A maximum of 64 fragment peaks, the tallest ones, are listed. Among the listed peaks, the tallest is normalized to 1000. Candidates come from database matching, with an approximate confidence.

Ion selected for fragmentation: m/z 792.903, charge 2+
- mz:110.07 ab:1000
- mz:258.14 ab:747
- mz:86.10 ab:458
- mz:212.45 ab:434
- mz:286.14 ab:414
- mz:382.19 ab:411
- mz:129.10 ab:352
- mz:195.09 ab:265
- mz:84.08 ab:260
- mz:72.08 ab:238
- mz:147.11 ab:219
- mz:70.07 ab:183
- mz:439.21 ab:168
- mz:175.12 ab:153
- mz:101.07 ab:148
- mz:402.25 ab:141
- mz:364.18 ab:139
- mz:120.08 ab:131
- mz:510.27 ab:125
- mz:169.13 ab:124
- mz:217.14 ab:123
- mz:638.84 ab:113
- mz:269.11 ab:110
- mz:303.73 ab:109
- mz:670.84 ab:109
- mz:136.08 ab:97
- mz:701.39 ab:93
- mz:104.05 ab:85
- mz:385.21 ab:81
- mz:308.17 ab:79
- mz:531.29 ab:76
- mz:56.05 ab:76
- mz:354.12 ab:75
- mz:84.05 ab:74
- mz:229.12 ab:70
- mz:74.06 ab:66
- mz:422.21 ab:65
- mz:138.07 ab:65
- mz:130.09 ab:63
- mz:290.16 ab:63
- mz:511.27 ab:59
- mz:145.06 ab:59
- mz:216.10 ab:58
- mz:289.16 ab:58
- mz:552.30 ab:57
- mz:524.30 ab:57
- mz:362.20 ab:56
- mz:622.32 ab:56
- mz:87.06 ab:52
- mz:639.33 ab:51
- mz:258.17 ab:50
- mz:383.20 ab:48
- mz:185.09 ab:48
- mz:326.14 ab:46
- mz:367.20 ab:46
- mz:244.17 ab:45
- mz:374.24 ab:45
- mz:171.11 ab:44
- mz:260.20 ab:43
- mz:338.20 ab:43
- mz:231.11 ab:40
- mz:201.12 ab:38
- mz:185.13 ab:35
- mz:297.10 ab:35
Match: LMHGLNM(+15.99)AGIELNR (0.99)
Modifications: oxidation on M7 | Monoisotopic mass: 1583.7912 Da | Explained intensity: 39% | Cleavages seen: 9 of 13 | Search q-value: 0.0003 | Source protein: Large ribosomal subunit protein bL20 (rplT, A0A3F3H048) | Protein positions: 78-91 | Taxon: Fructobacillus tropaeoli | Observed mass: 1583.791 Da | Residues whose order the peaks leave open: L1-M2, N6-A8, G9-I10
Peak assignments: 84.05 is imm(E-H2O), 86.10 is imm(L/I), 87.06 is imm(N), 104.05 is imm(M), 110.07 is imm(H), 175.12 is y1, 217.14 is a2, 289.16 is y2, 308.17 is int(HGL), 364.18 is b3-H2O, 382.19 is b3, 402.25 is y3, 422.21 is int(HGLN), 439.21 is b4, 524.30 is a5, 531.29 is y4, 552.30 is b5, 638.84 is y12-CH4SO(2+), 670.84 is y12(2+), 701.39 is y6

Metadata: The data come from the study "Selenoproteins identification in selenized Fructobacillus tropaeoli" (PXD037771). The origin of the sample is Fructobacillus tropaeoli. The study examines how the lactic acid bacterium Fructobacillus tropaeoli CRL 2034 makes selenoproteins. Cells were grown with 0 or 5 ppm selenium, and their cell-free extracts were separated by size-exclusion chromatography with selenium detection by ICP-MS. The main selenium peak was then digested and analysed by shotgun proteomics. Sample details: strain: CRL 2034; material: cell-free extract; medium: MRSf; time: 24 h growth; extract: size-exclusion chromatography selenium peak fraction, trypsin digest. The digesting enzyme was trypsin. Acquired on Q Exactive HF with HCD.